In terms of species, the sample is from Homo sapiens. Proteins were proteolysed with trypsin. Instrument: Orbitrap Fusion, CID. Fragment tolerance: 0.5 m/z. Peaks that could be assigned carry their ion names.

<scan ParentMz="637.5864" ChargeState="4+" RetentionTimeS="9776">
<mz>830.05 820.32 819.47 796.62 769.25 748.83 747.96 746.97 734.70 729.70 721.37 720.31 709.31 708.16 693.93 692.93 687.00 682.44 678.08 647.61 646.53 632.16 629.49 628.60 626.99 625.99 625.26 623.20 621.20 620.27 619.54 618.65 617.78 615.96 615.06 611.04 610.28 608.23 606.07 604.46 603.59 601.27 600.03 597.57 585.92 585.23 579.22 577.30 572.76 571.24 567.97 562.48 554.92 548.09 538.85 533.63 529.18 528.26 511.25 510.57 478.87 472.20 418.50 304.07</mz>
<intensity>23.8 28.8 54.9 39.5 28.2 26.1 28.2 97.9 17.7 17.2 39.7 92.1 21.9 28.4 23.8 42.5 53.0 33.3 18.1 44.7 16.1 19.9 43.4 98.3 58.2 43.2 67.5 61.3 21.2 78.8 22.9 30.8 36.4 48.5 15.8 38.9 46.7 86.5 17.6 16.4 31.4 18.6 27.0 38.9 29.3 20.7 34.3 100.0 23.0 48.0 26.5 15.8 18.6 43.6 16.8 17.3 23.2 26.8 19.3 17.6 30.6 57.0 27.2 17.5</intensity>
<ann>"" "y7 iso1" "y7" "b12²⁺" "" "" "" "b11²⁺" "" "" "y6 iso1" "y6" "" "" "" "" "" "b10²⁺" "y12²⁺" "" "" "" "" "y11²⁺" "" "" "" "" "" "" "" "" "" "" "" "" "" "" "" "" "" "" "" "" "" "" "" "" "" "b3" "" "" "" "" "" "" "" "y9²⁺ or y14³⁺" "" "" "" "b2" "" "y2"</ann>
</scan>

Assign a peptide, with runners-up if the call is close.
(+229.16)-IEVHQEEVVAEVHVSTVEER
Chance of being right: 99%

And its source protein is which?
A-kinase anchor protein 12 (AKAP12, Q02952), residues 408 to 427.

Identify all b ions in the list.
b2, b3, b10, b11 and b12.

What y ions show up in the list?
y2, y6, y7, y11 and y12.